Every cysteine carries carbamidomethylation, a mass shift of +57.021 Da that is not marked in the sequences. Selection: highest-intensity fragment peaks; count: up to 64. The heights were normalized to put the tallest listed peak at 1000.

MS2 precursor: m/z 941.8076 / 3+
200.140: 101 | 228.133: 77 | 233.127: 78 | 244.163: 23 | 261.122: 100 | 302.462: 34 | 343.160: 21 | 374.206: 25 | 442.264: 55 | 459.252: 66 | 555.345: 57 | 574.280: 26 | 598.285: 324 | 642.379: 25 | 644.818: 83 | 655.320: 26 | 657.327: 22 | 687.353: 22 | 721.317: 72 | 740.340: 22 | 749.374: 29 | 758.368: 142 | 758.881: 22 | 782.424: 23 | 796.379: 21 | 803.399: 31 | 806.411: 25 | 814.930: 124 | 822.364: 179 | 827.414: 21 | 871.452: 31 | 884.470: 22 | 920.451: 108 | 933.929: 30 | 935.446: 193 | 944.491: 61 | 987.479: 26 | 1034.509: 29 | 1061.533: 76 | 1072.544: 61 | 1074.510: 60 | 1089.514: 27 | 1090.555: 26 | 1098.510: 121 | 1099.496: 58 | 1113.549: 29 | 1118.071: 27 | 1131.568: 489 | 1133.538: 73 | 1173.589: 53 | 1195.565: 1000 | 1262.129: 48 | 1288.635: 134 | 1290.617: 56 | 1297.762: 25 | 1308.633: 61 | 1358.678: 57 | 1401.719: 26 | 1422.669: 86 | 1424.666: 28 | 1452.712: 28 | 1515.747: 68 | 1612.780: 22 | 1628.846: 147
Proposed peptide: AKIELSSSQQTDINLPYLTM(ox)DASGPK [0.99]
Modifications: oxidation on M20; Elemental formula: C121H199N31O44S; Cleavages seen: 19 of 25; From protein: Heat shock 70 kDa protein cognate 5 (A0A7M7LL53); Organism: Nasonia vitripennis; Stretches of unproven order: A1-K2, I3-E4, S7-Q9, A22-S23, P25-K26
Explained peaks: b2 at 200.14; IN internal at 228.13; PY-28 internal at 233.13; y2 at 244.16; PY internal at 261.12; DIN internal at 343.16; LPY internal at 374.21; b4 at 442.26; y5 at 459.25; b5 at 555.35; y6 at 574.28; y11(2+) at 598.29; b6 at 642.38; b12(2+) at 644.82; y7 at 721.32; b14-18(2+) at 749.37; y8-64 at 758.37; b15-17(2+) at 806.41; b15(2+) at 814.93; y8 at 822.36; y9-64 at 871.45; y9 at 935.45; b9 at 944.49; y10-64 at 1034.51; b10 at 1072.54; y10 at 1098.51; y11-64 at 1131.57; b11 at 1173.59; y11 at 1195.57; b23(2+) at 1262.13; b12 at 1288.64; b24(2+) at 1290.62; y12 at 1308.63; b13 at 1401.72; y13 at 1422.67; b14 at 1515.75; b15 at 1628.85

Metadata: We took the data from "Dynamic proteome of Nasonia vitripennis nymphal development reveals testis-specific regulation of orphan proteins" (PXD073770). The analysed material came from Nasonia vitripennis. Proteolytic enzyme: trypsin. The mass spectrometer used for acquisition was Q Exactive HF.